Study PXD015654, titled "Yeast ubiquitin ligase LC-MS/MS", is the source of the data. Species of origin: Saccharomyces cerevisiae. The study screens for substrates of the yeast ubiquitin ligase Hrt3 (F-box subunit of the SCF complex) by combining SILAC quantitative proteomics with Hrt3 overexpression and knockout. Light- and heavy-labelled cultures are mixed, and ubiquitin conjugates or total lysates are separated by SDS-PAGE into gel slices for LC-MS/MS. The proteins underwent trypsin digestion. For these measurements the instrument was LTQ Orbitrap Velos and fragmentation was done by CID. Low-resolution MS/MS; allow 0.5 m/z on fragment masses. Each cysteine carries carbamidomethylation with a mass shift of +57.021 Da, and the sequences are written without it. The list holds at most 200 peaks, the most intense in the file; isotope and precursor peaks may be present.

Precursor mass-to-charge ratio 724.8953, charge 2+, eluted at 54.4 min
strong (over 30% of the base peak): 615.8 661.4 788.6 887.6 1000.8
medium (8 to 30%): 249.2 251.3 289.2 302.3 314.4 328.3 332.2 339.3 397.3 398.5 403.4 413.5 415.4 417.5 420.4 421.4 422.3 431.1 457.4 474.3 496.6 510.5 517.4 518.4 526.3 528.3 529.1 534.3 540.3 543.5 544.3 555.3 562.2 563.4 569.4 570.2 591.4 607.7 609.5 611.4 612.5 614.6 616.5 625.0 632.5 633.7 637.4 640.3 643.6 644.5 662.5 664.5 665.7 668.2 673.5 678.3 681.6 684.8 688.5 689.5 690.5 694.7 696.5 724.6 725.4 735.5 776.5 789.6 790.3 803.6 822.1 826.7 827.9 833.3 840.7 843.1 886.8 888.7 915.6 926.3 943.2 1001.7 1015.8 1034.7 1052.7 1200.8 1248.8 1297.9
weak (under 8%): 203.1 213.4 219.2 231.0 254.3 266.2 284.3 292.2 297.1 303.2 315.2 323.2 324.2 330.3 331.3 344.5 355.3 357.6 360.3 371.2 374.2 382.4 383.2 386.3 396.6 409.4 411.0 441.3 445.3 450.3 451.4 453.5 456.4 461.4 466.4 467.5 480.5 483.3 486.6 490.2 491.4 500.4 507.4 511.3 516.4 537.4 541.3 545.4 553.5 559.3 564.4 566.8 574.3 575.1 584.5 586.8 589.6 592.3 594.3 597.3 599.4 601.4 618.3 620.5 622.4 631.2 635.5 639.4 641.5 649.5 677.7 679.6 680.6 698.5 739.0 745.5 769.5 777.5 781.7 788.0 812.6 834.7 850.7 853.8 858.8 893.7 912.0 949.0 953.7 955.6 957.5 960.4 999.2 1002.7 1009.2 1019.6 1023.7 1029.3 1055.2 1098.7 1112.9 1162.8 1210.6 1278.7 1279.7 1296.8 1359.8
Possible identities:
#1 AETFLVDYLMLK[+6.0201] 99%
Formula: C62[13C]6H107N13O19S
Calculated mass: 1447.7728 Da
Mass error: +2.2 ppm
Backbone bonds with an ion: 10 of 11
Taxon: Saccharomyces cerevisiae
Order not fixed by the main ion series: A1-E2
Identified fragments:
266.2	y2
397.3	y3
510.5	y4
673.5	y5
788.6	y6
887.6	y7
1000.8	y8
1248.8	y10
625.0	y10²⁺
302.3	b3
661.4	b6
776.5	b7
1052.7	b9
1296.8	b11
1359.8	y11-H2O
284.3	b3-H2O
544.3	b5-H2O
1034.7	b9-H2O
1278.7	b11-H2O
545.4	b5-H2O iso1
662.5	b6 iso1
777.5	b7 iso1
789.6	y6 iso1
888.7	y7 iso1
1001.7	y8 iso1
1279.7	b11-H2O iso1